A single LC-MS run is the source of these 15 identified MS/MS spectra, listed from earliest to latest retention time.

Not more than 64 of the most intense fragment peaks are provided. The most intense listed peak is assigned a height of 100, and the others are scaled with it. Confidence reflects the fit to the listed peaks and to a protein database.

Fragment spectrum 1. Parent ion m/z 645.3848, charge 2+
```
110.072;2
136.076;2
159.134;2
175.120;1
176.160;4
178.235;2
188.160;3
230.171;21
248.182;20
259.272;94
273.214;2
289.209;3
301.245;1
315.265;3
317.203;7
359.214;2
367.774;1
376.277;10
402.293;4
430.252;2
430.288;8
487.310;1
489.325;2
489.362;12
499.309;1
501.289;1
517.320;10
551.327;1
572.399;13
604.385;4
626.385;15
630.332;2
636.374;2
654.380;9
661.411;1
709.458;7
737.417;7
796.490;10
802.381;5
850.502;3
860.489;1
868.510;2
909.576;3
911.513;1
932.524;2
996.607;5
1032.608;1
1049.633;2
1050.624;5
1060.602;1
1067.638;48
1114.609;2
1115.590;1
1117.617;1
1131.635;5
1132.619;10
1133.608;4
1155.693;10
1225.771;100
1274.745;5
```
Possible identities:
  (tmt)-SLSHM(ox)LK(tmt) | probable
Precursor mass error: -2.2 ppm; Bond coverage: 6 of 6; Source protein: DNA-directed RNA polymerase subunit beta' (rpoC, P37871); Organism: Bacillus subtilis
Matched peaks: imm H 110.072 | cleaved tag 230.171 | a(1) 289.209 | b(1) 317.203 | y(1) 376.277 | a(2) 402.293 | b(2) 430.288 | a(3) 489.325 | y(2) 489.362 | b(3)-H2O 499.309 | b(3) 517.320 | y(3)-CH4SO 572.399 | a(4) 626.385 | b(4) 654.380 | y(4)-CH4SO 709.458 | b(5)-CH4SO 737.417 | y(5)-CH4SO 796.490 | b(6)-CH4SO 850.502 | y(5) 860.489 | y(6)-CH4SO 909.576
Further peaks fit a co-eluting peptide: (tmt)-EAAEGDLK(tmt), 2+, precursor 645.87. Ions: b(2) 430.252 | b(3) 501.289 | y(3) 604.385 | b(4) 630.332 | y(4) 661.411 | b(6) 802.381 | y(7) 932.524

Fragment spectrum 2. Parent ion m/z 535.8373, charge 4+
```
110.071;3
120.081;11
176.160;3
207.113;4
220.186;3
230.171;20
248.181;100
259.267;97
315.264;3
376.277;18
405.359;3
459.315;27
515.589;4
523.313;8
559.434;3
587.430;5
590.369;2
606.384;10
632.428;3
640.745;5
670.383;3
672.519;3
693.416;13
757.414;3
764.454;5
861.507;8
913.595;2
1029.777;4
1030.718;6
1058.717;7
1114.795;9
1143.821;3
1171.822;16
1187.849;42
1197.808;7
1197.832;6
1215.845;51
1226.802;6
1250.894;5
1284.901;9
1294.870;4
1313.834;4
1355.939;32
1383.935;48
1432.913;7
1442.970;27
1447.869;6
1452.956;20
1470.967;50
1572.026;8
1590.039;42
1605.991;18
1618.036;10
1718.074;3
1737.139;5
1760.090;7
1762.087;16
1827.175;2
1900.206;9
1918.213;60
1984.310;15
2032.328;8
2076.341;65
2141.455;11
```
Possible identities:
  (tmt)-K(tmt)LK(tmt)GTPASFM(ox)K(tmt) | confident
Precursor mass error: -2.8 ppm; Bond coverage: 7 of 10; Source protein: NADH dehydrogenase-like protein YumB (yumB, O05267); Organism: Bacillus subtilis
Matched peaks: imm F 120.081 | cleaved tag 230.171 | y(1) 376.277 | y(2)-CH4SO 459.315 | y(2) 523.313 | a(1) 559.434 | b(1) 587.430 | y(3)-CH4SO 606.384 | y(3) 670.383 | a(2) 672.519 | y(4)-CH4SO 693.416 | y(4) 757.414 | y(5)-CH4SO 764.454 | y(6)-CH4SO 861.507 | a(3) 1029.777 | b(4) 1114.795 | a(5) 1187.849 | b(5)-H2O 1197.832 | b(5) 1215.845 | a(7) 1355.939 | b(7) 1383.935 | a(8) 1442.970 | b(8)-H2O 1452.956 | b(8) 1470.967 | a(9) 1590.039 | b(9) 1618.036

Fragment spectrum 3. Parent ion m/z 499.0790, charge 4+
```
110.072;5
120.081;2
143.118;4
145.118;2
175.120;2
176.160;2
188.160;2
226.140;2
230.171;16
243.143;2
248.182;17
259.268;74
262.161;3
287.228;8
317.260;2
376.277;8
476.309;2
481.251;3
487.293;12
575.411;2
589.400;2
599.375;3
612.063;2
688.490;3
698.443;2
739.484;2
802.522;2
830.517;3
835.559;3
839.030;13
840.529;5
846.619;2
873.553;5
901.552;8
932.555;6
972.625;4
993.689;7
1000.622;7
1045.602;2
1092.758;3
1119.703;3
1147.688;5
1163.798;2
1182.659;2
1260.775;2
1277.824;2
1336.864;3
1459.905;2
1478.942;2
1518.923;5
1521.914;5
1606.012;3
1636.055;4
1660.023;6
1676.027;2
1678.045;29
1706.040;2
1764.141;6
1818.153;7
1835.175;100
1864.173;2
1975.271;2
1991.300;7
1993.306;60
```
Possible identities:
  (tmt)-EK(tmt)NAVFLK(tmt)K(tmt) | probable
Precursor mass error: -1.9 ppm; Bond coverage: 6 of 8
Matched peaks: imm F 120.081 | cleaved tag 230.171 | y(1) 376.277 | a(3) 802.522 | b(3) 830.517 | y(3) 846.619 | a(4) 873.553 | b(4) 901.552 | a(5) 972.625 | y(4) 993.689 | b(5) 1000.622 | y(5) 1092.758 | a(6) 1119.703 | b(6) 1147.688 | y(6) 1163.798 | b(7) 1260.775 | precursor 1993.306

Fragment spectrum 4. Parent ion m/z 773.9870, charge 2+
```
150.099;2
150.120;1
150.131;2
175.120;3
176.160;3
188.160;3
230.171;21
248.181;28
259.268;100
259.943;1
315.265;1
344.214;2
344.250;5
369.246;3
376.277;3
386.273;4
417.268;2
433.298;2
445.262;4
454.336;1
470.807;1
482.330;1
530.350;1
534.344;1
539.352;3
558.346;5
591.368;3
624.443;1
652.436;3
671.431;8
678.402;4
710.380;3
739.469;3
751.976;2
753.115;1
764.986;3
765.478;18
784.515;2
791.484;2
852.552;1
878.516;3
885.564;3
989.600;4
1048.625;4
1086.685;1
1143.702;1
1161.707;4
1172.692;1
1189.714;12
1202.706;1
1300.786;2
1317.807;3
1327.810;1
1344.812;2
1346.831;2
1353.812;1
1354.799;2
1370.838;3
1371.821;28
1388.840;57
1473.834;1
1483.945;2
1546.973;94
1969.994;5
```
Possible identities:
  (tmt)-RLGISLSGTGK(tmt) | probable
Precursor mass error: -0.9 ppm; Bond coverage: 9 of 10; Source protein: Small ribosomal subunit protein uS4 (rpsD, P21466); Organism: Bacillus subtilis
Matched peaks: cleaved tag 230.171 | y(1) 376.277 | b(1) 386.273 | y(2) 433.298 | b(2)-NH3 482.330 | y(3) 534.344 | b(3)-NH3 539.352 | y(4) 591.368 | b(4)-NH3 652.436 | y(5) 678.402 | b(5)-NH3 739.469 | precursor-H2O^2 764.986 | precursor-NH3^2 765.478 | y(6) 791.484 | b(6)-NH3 852.552 | y(7) 878.516 | y(9) 1048.625 | y(10)-H2O 1143.702 | y(10) 1161.707 | precursor 1546.973

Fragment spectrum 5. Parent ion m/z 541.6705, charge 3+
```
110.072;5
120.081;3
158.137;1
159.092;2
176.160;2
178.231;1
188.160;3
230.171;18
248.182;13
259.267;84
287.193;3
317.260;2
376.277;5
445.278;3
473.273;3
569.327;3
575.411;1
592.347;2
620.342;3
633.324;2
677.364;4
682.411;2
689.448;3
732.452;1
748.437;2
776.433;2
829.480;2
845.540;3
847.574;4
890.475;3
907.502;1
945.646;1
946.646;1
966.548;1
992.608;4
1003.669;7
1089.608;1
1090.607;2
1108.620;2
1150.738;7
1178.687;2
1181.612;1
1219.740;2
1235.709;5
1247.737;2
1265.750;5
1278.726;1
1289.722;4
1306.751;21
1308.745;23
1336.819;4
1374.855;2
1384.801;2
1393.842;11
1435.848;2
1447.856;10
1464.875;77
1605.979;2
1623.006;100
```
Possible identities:
  (tmt)-GWFGVNK(tmt)K(tmt) | probable
Precursor mass error: -1.0 ppm; Bond coverage: 7 of 7; Source protein: Protein translocase subunit SecDF (secDF, O32047); Organism: Bacillus subtilis
Matched peaks: imm F 120.081 | imm W 159.092 | cleaved tag 230.171 | b(1) 287.193 | y(1) 376.277 | a(2) 445.278 | b(2) 473.273 | a(3) 592.347 | b(3) 620.342 | b(4) 677.364 | a(5) 748.437 | b(5) 776.433 | y(3) 847.574 | b(6) 890.475 | y(4) 946.646 | y(5) 1003.669 | y(6) 1150.738 | a(7) 1219.740 | b(7) 1247.737 | y(7) 1336.819 | precursor 1623.006

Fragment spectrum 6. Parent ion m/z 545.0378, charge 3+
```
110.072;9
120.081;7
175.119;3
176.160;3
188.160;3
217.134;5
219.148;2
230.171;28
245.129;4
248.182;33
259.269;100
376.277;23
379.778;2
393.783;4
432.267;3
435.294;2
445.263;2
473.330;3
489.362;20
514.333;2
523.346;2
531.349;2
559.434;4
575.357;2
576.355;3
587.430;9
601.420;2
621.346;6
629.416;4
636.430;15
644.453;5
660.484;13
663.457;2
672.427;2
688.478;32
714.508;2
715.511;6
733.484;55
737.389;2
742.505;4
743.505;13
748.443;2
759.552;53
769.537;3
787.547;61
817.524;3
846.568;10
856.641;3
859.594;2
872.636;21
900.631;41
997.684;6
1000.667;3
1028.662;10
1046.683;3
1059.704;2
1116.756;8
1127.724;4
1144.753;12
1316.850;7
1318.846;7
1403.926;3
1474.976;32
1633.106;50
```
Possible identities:
  (tmt)-K(tmt)TVLPFLK(tmt) | confident
Precursor mass error: -1.9 ppm; Bond coverage: 7 of 7; Source protein: tRNA(Ile)-lysidine synthase (tilS, P37563); Organism: Bacillus subtilis
Matched peaks: imm F 120.081 | int PF-CO 217.134 | cleaved tag 230.171 | int PF 245.129 | y(1) 376.277 | y(2) 489.362 | a(1) 559.434 | b(1) 587.430 | y(3) 636.430 | a(2) 660.484 | b(2) 688.478 | y(4) 733.484 | a(3) 759.552 | b(3)-H2O 769.537 | b(3) 787.547 | y(5) 846.568 | a(4) 872.636 | b(4) 900.631 | b(5) 997.684 | y(7) 1046.683 | a(6) 1116.756 | b(6)-NH3 1127.724 | b(6) 1144.753 | precursor 1633.106

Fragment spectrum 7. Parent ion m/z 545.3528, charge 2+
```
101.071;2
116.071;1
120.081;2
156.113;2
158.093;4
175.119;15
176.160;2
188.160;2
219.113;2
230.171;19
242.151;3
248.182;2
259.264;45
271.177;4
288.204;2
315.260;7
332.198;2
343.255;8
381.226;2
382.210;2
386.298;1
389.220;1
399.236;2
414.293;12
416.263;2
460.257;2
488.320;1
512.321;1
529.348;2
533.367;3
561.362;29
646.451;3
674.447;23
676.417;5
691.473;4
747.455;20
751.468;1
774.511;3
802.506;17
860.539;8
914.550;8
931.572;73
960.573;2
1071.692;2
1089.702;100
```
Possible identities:
  (tmt)-IAFLQLR | confident
Precursor mass error: +0.1 ppm; Bond coverage: 6 of 6; Source protein: Asparagine--tRNA ligase (asnS, P39772); Organism: Bacillus subtilis
Matched peaks: imm Q 101.071 | imm F 120.081 | y(1)-NH3 158.093 | y(1) 175.119 | cleaved tag 230.171 | y(2)-NH3 271.177 | y(2) 288.204 | a(1) 315.260 | int AFL 332.198 | b(1) 343.255 | a(2) 386.298 | int FLQ 389.220 | y(3)-NH3 399.236 | b(2) 414.293 | y(3) 416.263 | int AFLQ 460.257 | y(4)-NH3 512.321 | y(4) 529.348 | a(3) 533.367 | b(3) 561.362 | a(4) 646.451 | b(4) 674.447 | y(5) 676.417 | y(6) 747.455 | a(5) 774.511 | b(5) 802.506 | precursor 1089.702

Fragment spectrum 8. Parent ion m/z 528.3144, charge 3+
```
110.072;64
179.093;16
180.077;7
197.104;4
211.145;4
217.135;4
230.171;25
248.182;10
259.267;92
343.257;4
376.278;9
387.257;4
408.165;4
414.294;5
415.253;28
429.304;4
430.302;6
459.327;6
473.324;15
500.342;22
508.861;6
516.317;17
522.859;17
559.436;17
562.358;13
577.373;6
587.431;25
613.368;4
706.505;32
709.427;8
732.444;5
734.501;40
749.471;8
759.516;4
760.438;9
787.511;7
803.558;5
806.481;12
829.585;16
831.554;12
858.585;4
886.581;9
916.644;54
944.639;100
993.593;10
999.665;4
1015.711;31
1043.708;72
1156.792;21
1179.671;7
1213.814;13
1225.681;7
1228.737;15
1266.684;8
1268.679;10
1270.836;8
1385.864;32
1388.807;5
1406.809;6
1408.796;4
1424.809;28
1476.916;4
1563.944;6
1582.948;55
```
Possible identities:
  (tmt)-FRPFPFWK(tmt) | probable
Precursor mass error: -0.8 ppm; Bond coverage: 4 of 7; Source protein: NAD kinase 1 (ppnKA, O31612); Organism: Bacillus subtilis
Matched peaks: cleaved tag 230.171 | y(1) 376.278 | b(2)-NH3 516.317 | y(2) 562.358 | b(3)-NH3 613.368 | y(3) 709.427 | b(4)-NH3 760.438 | y(4) 806.481

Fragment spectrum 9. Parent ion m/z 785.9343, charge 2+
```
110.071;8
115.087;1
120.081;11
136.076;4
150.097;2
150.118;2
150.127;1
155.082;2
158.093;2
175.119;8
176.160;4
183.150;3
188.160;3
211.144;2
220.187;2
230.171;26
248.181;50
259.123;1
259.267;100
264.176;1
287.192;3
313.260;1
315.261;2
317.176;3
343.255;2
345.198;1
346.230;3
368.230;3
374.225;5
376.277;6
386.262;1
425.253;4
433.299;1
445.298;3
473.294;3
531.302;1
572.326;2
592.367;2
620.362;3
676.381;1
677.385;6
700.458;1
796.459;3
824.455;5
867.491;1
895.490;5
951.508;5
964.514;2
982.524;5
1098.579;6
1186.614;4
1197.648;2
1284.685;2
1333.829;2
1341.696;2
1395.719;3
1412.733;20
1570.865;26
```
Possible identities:
  (tmt)-GSVFGFASFGPIR | confident
Precursor mass error: +2.2 ppm; Bond coverage: 10 of 12; Source protein: Uncharacterized N-acetyltransferase YuaI (yuaI, O32075); Organism: Bacillus subtilis
Matched peaks: imm F 120.081 | y(1)-NH3 158.093 | y(1) 175.119 | cleaved tag 230.171 | b(1) 287.192 | a(2) 346.230 | y(3)-NH3 368.230 | b(2) 374.225 | y(4)-NH3 425.253 | a(3) 445.298 | b(3) 473.294 | y(5)-NH3 572.326 | a(4) 592.367 | b(4) 620.362 | y(6) 676.381 | b(5) 677.385 | a(6) 796.459 | b(6) 824.455 | a(7) 867.491 | b(7) 895.490 | y(9) 951.508 | b(8)-H2O 964.514 | b(8) 982.524 | y(10) 1098.579 | b(10) 1186.614 | y(11) 1197.648 | y(12) 1284.685 | precursor 1570.865

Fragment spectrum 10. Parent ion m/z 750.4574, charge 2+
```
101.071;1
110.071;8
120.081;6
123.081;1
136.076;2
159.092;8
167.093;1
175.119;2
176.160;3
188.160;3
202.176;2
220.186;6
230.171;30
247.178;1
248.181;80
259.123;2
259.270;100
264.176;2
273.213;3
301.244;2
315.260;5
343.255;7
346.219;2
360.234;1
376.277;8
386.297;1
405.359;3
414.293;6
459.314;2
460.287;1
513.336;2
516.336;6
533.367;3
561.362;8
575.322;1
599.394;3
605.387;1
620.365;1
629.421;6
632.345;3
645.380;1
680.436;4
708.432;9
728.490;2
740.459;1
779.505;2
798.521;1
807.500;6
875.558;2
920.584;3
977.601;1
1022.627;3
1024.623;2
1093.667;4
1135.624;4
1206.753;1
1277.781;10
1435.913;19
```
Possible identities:
  (tmt)-LAFFVLGM(ox)K(tmt) | confident
Precursor mass error: +1.0 ppm; Bond coverage: 8 of 8; Source protein: Recombination protein RecR (recR, P24277); Organism: Bacillus subtilis
Matched peaks: imm F 120.081 | cleaved tag 230.171 | a(1) 315.260 | b(1) 343.255 | y(1) 376.277 | a(2) 386.297 | b(2) 414.293 | y(2)-CH4SO 459.314 | y(3)-CH4SO 516.336 | a(3) 533.367 | b(3) 561.362 | y(4)-CH4SO 629.421 | a(4) 680.436 | b(4) 708.432 | y(5)-CH4SO 728.490 | a(5) 779.505 | b(5) 807.500 | y(6)-CH4SO 875.558 | b(6) 920.584 | b(7) 977.601 | y(7)-CH4SO 1022.627 | y(8)-CH4SO 1093.667

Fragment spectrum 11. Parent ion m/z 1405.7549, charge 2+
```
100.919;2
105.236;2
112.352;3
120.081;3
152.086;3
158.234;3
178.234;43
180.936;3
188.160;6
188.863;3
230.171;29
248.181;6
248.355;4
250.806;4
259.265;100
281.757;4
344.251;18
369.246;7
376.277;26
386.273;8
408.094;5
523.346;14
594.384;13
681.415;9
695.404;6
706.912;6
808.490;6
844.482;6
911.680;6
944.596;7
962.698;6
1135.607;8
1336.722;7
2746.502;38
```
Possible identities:
  (tmt)-RPTGALFQM(ox)IDLSFGSYSAFK(tmt) | probable
Precursor mass error: +2.6 ppm; Bond coverage: 7 of 20; Source protein: Probable superoxide dismutase [Fe] (sodF, O35023); Organism: Bacillus subtilis
Matched peaks: imm F 120.081 | cleaved tag 230.171 | y(1) 376.277 | b(1) 386.273 | y(2) 523.346 | y(3) 594.384 | y(4) 681.415 | b(5)-NH3 695.404 | b(6)-NH3 808.490 | y(5) 844.482 | y(8) 1135.607

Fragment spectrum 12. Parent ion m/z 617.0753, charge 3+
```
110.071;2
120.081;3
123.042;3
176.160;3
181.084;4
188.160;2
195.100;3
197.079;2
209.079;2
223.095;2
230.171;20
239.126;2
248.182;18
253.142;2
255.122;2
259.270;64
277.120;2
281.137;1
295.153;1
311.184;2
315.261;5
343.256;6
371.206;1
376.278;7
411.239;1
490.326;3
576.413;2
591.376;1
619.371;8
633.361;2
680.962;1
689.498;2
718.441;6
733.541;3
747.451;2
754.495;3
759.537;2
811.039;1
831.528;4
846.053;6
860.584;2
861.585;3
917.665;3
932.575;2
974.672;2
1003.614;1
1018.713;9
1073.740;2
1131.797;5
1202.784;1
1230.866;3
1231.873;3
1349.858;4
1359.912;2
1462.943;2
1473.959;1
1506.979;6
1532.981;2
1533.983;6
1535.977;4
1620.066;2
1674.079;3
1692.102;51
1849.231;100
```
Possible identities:
  (tmt)-LFEVITALK(tmt)K(tmt) | confident
Precursor mass error: -0.9 ppm; Bond coverage: 9 of 9; Source protein: Ribose import ATP-binding protein RbsA (rbsA, P36947); Organism: Bacillus subtilis
Matched peaks: imm F 120.081 | cleaved tag 230.171 | a(1) 315.261 | b(1) 343.256 | y(1) 376.278 | b(2) 490.326 | a(3) 591.376 | b(3) 619.371 | b(4) 718.441 | y(2) 733.541 | b(5) 831.528 | y(4) 917.665 | b(6) 932.575 | b(7) 1003.614 | y(5) 1018.713 | y(6) 1131.797 | y(7) 1230.866 | y(7) isotope 1231.873 | y(8) 1359.912 | b(9) 1473.959 | y(9) 1506.979 | precursor 1849.231

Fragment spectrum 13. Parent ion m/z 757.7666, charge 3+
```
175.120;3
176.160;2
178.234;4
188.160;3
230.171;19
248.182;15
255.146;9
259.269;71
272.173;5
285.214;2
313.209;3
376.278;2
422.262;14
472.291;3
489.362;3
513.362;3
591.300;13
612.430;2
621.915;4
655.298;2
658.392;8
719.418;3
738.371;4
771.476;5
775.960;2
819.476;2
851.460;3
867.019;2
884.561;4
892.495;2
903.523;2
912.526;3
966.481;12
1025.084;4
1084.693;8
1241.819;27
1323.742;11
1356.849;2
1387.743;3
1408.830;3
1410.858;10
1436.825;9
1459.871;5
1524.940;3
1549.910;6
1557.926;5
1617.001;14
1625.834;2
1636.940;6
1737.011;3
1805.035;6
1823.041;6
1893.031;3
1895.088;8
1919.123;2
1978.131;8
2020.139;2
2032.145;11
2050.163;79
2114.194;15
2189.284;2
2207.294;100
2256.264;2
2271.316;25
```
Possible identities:
  (tmt)-M(ox)YDFLDK(tmt)LISVSLPR | probable
Precursor mass error: +1.3 ppm; Bond coverage: 10 of 14; Source protein: Large ribosomal subunit protein uL5 (rplE, P12877); Organism: Bacillus subtilis
Matched peaks: y(1) 175.120 | cleaved tag 230.171 | y(2)-NH3 255.146 | y(2) 272.173 | y(4) 472.291 | b(3)-CH4SO 591.300 | b(3) 655.298 | y(6) 658.392 | b(4)-CH4SO 738.371 | y(7) 771.476 | y(8) 884.561 | b(6)-CH4SO 966.481 | y(9) 1241.819 | b(7)-CH4SO 1323.742 | y(10) 1356.849 | b(7) 1387.743 | b(8)-CH4SO 1436.825 | b(9)-CH4SO 1549.910 | y(12) 1617.001 | b(10)-CH4SO 1636.940 | b(12)-CH4SO 1823.041 | y(14) 1895.088

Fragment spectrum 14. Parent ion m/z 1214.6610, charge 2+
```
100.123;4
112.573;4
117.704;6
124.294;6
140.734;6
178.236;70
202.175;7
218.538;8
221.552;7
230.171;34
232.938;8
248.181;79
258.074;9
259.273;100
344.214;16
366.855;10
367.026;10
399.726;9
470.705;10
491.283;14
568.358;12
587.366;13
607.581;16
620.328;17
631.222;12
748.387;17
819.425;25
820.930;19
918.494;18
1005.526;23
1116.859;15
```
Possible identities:
  (tmt)-NFEQAVSIIAEQFQAM(ox)K(tmt) | probable
Precursor mass error: +8.3 ppm; Bond coverage: 7 of 16; Source protein: Probable inactive metalloprotease YmfF (ymfF, O31764); Organism: Bacillus subtilis
Matched peaks: cleaved tag 230.171 | b(1) 344.214 | b(2) 491.283 | b(3) 620.328 | b(4) 748.387 | b(5) 819.425 | b(6) 918.494 | b(7) 1005.526

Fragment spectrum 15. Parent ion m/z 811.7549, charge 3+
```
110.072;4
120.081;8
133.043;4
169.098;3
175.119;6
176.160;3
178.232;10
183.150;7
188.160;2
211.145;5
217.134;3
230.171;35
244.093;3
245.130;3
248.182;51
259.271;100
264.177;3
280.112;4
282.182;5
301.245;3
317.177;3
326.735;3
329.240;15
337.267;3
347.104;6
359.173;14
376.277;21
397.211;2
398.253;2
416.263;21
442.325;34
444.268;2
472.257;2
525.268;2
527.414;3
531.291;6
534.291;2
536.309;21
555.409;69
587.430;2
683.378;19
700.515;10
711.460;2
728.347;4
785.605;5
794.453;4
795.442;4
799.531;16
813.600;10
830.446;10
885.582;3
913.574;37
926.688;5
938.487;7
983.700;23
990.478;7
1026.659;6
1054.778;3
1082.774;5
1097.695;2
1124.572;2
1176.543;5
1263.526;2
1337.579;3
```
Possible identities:
  (tmt)-VIIPFNIAC(cam)GEC(cam)FFC(cam)K(tmt) | confident
Precursor mass error: -1.3 ppm; Bond coverage: 13 of 15; Source protein: Uncharacterized zinc-type alcohol dehydrogenase-like protein AdhB (adhB, O06012); Organism: Bacillus subtilis
Matched peaks: imm F 120.081 | imm C(cam) 133.043 | cleaved tag 230.171 | a(1) 301.245 | b(1) 329.240 | int C(cam)GE 347.104 | int PFN 359.173 | y(1) 376.277 | b(2) 442.325 | int IPFN 472.257 | a(3) 527.414 | y(2) 536.309 | b(3) 555.409 | y(3) 683.378 | b(5) 799.531 | y(4) 830.446 | a(6) 885.582 | b(6) 913.574 | y(5) 990.478 | b(7) 1026.659 | b(8) 1097.695 | y(7) 1176.543

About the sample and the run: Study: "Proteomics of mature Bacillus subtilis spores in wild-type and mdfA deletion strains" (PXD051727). organism=Bacillus subtilis PY79. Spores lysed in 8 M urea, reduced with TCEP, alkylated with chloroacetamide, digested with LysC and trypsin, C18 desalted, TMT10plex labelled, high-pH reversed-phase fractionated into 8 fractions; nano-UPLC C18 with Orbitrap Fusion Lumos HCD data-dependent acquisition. Experimental condition: strain: PY79; material: mature spores; extract: high pH reversed-phase peptide fraction; fraction: 8. Enzyme: trypsin.